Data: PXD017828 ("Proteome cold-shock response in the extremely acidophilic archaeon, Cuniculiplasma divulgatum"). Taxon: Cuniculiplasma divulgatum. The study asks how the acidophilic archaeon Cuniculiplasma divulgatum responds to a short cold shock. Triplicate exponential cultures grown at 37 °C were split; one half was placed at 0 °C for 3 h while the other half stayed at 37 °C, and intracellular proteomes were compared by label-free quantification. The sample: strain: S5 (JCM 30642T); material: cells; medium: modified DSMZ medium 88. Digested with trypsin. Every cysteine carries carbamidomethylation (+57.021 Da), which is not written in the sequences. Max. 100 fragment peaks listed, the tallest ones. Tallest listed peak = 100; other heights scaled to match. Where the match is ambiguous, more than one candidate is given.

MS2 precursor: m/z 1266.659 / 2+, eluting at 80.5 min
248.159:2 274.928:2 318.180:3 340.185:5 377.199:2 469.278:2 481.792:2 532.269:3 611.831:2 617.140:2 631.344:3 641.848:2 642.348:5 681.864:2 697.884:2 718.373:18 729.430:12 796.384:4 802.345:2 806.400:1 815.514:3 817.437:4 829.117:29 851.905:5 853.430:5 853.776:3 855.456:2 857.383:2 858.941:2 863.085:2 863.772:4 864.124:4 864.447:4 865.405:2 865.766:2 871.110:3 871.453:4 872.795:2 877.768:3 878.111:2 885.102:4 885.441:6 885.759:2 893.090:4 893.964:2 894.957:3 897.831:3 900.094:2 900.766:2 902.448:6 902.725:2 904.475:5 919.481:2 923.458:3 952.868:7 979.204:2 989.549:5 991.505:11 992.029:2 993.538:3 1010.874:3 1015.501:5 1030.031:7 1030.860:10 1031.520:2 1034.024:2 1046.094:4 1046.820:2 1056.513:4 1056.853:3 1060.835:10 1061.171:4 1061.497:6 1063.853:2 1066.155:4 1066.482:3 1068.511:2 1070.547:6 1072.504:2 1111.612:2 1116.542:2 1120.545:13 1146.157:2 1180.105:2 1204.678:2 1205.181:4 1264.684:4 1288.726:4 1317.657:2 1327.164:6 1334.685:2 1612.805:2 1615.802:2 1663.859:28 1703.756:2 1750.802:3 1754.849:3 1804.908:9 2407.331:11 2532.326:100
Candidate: AVFLGQLPGDISTLESSVSVDEIR, probability 0.90
Mods: none
Chemical formula: C111H182N28O39
Monoisotopic mass: 2531.3119 Da
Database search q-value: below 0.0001
Order not fixed by the main ion series: A1-F3, L4-L7, P8-I11, T13-L14, D21-R24
Fragment ions: 532.269 [y4], 631.344 [y5], 718.373 [y6], 817.437 [y7], 904.475 [y8], 991.505 [y9], 1120.545 [y10], 1334.685 [y12], 902.448 [y17 2+], 318.180 [b3], 729.430 [b7], 1111.612 [b11], 1317.657 [y12-NH3], 2532.326 [precursor]